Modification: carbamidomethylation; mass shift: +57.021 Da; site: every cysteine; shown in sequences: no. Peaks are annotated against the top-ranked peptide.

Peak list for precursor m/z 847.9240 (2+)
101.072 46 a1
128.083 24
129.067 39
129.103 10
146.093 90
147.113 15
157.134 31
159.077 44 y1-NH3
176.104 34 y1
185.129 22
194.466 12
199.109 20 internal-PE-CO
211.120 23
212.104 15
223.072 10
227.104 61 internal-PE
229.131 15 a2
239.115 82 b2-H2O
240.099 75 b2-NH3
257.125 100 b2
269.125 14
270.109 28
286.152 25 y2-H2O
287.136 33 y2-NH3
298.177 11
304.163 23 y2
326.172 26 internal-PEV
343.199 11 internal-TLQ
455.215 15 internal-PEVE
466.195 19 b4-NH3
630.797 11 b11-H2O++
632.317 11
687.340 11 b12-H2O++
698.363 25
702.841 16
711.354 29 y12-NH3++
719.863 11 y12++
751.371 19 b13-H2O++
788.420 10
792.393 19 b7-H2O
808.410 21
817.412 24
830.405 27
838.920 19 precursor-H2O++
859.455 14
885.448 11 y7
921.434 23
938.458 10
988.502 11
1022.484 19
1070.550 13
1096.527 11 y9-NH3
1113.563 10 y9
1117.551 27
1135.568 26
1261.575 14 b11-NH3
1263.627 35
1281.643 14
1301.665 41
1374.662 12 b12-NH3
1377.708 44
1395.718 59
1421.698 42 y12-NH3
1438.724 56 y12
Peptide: QQPEVEVTHETLQR[Deamidated]
Estimated confidence: moderate, 75%
Not ruled out: QQPEVEVTHETLQ[Deamidated]R [very weak, 15%]
Too few site-determining ions to place the modification firmly.
From protein: Periplakin (PPL, O60437)
Species: Homo sapiens
Observed mass: 1693.833 Da

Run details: The biological source of the sample is Homo sapiens. Experimental condition: material: saliva; clinical group: healthy; fraction: 8. Enzyme used for proteolysis: trypsin. Fragmented by HCD.